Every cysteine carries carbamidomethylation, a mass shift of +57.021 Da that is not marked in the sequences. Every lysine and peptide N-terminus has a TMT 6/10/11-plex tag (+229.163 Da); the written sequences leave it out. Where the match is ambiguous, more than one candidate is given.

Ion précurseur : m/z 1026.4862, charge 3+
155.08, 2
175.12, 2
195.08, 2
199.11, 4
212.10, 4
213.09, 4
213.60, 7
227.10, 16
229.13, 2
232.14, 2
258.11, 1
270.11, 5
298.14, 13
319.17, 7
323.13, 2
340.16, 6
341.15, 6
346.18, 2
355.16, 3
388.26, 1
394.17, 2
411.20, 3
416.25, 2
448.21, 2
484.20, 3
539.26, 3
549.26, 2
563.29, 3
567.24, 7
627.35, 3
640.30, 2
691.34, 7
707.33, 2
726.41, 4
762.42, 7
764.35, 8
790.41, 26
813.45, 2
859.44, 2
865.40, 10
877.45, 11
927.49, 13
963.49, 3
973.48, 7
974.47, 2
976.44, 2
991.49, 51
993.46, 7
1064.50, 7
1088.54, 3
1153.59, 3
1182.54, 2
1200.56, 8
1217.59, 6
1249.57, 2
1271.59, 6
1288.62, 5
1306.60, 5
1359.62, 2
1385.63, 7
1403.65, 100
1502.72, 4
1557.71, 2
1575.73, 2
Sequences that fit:
  WM[Oxidation]QVSNPEAGETVPGGQAQTGASTESGR [near certain]
PTMs: oxidation on M2
Elemental formula: C124[13C]4H202N37[15N]O48S
Calculated mass: 3076.4359 Da
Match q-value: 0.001
Organism: Homo sapiens
Neutral mass: 3076.437 Da
Order not fixed by the main ion series: G10-T12, G16-Q17, A22-S23
Peak identities:
155.08, 2 = int. PG
175.12, 2 = y1
195.08, 2 = ?
199.11, 4 = int. PE-28
212.10, 4 = int. NP
213.09, 4 = ?
213.60, 7 = ?
227.10, 16 = int. PE
229.13, 2 = ?
232.14, 2 = y2
258.11, 1 = int. EAG
270.11, 5 = ?
298.14, 13 = int. PEA
319.17, 7 = y3
323.13, 2 = int. NPE-18
340.16, 6 = int. PGGQ
341.15, 6 = int. NPE
346.18, 2 = ?
355.16, 3 = int. PEAG
388.26, 1 = a1
394.17, 2 = ?
411.20, 3 = int. PGGQA
416.25, 2 = b1
448.21, 2 = y4
484.20, 3 = int. PEAGE
539.26, 3 = int. PGGQAQ
549.26, 2 = y5
563.29, 3 = b2
567.24, 7 = ?
627.35, 3 = b3-64
640.30, 2 = ?
691.34, 7 = b3
707.33, 2 = y7
726.41, 4 = b4-64
762.42, 7 = a4
764.35, 8 = y8
790.41, 26 = b4
813.45, 2 = b5-64
859.44, 2 = b5-18
865.40, 10 = y9
877.45, 11 = b5
927.49, 13 = b6-64
963.49, 3 = a6
973.48, 7 = b6-18
974.47, 2 = b6-17
976.44, 2 = y10-17
991.49, 51 = b6
993.46, 7 = y10
1064.50, 7 = y11
1088.54, 3 = b7
1153.59, 3 = b8-64
1182.54, 2 = ?
1200.56, 8 = b8-17
1217.59, 6 = b8
1249.57, 2 = y13
1271.59, 6 = b9-17
1288.62, 5 = b9
1306.60, 5 = y14
1359.62, 2 = ?
1385.63, 7 = y15-18
1403.65, 100 = y15
1502.72, 4 = y16
1557.71, 2 = b12-18
1575.73, 2 = b12

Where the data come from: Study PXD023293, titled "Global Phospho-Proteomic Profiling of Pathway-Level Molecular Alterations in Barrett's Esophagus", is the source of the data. Sample from Homo sapiens. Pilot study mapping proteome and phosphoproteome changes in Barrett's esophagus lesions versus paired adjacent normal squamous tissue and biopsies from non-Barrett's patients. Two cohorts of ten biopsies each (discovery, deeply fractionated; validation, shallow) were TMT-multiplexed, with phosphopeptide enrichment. Experimental condition: material: esophageal biopsy; multiplexed: Barrett's esophagus, paired adjacent normal and non-Barrett's control biopsies. Protease for the digest: trypsin. Note that the instrument was Q Exactive HF-X. Note that fragments of known charge are reported as if singly charged.